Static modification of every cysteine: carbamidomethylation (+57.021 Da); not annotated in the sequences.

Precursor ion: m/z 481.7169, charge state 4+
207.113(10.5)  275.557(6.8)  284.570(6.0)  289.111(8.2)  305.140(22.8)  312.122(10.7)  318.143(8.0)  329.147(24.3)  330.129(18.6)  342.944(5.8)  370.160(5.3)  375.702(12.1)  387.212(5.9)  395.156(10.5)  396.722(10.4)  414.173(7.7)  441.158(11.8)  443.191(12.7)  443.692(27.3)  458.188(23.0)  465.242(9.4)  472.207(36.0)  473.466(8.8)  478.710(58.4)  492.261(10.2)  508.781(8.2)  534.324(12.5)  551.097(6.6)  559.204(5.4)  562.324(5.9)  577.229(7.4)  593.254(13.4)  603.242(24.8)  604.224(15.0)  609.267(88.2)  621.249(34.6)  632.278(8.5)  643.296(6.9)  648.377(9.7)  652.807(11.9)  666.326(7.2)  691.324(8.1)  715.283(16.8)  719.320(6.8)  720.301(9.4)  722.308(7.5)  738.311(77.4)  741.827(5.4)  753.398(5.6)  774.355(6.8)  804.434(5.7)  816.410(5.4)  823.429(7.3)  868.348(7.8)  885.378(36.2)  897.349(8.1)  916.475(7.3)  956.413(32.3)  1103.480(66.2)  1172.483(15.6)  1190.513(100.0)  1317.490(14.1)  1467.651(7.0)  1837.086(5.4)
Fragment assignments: 472.207 y_3, 609.267 y_4, 305.140 y_4++, 738.311 y_5, 885.378 y_6, 443.191 y_6++, 956.413 y_7, 478.710 y_7++, 1103.480 y_8, 1190.513 y_9, 329.147 b_3, 458.188 b_4, 621.249 b_5, 720.301 y_5-H2O, 868.348 y_6-NH3, 643.296 y_10-H2O++, 312.122 b_3-NH3, 441.158 b_4-NH3, 603.242 b_5-H2O, 604.224 b_5-NH3, 593.254 a_5, 330.129 internal-AEE, 414.173 internal-FEH
Top candidate: QAEEYLSFAFEHCHR
Confidence: 0.99
Other contenders: -
Elemental formula: C85H118N24O26S; Precursor error: +0.8 ppm; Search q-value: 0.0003; Protein: PCI domain-containing protein 2 (Pcid2, Q8BFV2); Neutral mass: 1922.838 Da; Residues the ladder does not order: Q1-E3, C13-R15

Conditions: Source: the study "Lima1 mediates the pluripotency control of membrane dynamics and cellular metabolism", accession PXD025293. The sample originates from Mus musculus. Sample conditions: treatment: proximity-dependent biotinylation of Lima1 interactors; extract: anti-biotin antibody enrichment of biotinylated peptides. Digestion protease: trypsin. The instrument used was timsTOF Pro. Charge deconvolution was applied to those fragments whose charge was readable.